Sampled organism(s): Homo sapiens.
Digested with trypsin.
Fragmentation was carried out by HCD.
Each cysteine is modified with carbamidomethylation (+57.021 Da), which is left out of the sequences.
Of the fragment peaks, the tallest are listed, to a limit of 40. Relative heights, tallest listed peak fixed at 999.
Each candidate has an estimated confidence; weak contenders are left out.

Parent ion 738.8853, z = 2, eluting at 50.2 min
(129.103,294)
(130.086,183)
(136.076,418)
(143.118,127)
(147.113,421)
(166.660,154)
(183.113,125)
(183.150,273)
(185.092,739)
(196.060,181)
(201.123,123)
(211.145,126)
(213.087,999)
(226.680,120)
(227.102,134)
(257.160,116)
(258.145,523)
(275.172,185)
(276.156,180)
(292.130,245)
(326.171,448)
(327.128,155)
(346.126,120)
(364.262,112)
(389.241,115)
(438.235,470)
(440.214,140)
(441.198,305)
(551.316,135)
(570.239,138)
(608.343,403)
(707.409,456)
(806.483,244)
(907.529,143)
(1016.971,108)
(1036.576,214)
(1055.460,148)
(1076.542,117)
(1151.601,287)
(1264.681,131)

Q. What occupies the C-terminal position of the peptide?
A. The residue is lysine (K).

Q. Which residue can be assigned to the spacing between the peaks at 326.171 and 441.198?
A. Subtraction gives 115.027, which matches the residue mass of asparagine (N) with deamidation (115.027).

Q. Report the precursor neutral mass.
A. The neutral mass is 1475.756 Da, from (m/z − 1.00728) × 2.

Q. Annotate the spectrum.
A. 147.113 (y1), 275.172 (y2), 438.235 (y3), 551.316 (y4), 608.343 (y5), 707.409 (y6), 806.483 (y7), 907.529 (y8), 1036.576 (y9), 1151.601 (y10), 1264.681 (y11), 213.087 (b2), 326.171 (b3), 441.198 (b4), 570.239 (b5), 129.103 (y1-H2O), 130.086 (y1-NH3), 257.160 (y2-H2O), 258.145 (y2-NH3), 185.092 (a2), 183.113 (internal TV-H2O), 183.150 (internal PL-CO), 201.123 (internal TV), 211.145 (internal PL), 292.130 (internal YQ), 346.126 (internal N[+0.9840]ET), 136.076 (imm(Y))

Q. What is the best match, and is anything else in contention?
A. DPLN[+0.9840]ETVVGLYQK
Confidence: confident

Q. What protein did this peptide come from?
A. Myosin-2 (MYH2, Q9UKX2), residues 602 to 614 (other genes whose proteins hold it: 5).

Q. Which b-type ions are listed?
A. b2, b3, b4 and b5.

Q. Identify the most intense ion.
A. m/z 213.087 = b2; the first 2 residues (DP), charge 1+.

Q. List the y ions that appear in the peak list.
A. y1, y2, y3, y4, y5, y6, y7, y8, y9, y10 and y11.